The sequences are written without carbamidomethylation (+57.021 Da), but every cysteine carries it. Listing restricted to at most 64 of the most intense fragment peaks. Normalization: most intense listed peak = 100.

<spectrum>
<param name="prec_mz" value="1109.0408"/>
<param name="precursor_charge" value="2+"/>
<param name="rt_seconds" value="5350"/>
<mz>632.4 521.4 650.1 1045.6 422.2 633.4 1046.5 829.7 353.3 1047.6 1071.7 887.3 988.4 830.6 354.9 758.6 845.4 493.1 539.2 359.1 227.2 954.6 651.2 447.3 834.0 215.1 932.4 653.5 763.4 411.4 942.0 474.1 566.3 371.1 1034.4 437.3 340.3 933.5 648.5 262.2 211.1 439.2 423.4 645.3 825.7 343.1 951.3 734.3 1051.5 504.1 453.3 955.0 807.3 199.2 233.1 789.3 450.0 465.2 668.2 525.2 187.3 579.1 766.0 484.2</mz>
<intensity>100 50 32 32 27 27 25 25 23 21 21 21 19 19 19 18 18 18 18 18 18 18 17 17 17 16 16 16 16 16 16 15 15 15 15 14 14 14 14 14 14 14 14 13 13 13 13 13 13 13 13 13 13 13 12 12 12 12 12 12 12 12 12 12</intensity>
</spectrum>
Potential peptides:
1) EPSGPAELIPSTSFATPLCDK | probable
Molecular formula: C97H153N23O34S
Mass error: -0.0 ppm
Explained intensity: 34%
Bond coverage: 7 of 20
Source protein: Protein LTV1 homolog (Ltv1, Q6NSQ7)
Location: 74-94
Protein's organism: Mus musculus
Order not shown by the fragments: E1-P2, S3-G4, P5-A6, L8-T16, P17-L18, D20-K21
Interpreted peaks:
* 262.2 = y2 +DK
* 422.2 = y3 +C
* 632.4 = y5 +PL
* 227.2 = b2 +EP
* 371.1 = b4 +SG
* 539.2 = b6 +PA
* 668.2 = b7 +E
* 353.3 = b4-H2O
* 521.4 = b6-H2O
* 650.1 = b7-H2O
* 763.4 = b8-H2O
* 199.2 = a2
* 343.1 = a4
* 633.4 = y5 isotope
* 651.2 = b7-H2O isotope

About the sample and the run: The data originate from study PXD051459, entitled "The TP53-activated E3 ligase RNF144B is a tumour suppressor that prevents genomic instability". Organism(s): Mus musculus. The sample: material: oncogene-expressing (E1A, HRas G12V) mouse embryonic fibroblasts; genotype: Rnf144b knockdown (shRNA); medium: DMEM with 10% FBS. The enzyme used for digestion was trypsin. The measurements used Orbitrap Eclipse as the mass spectrometer and HCD for fragmentation. The fragment scans are low resolution (about ±0.5 m/z).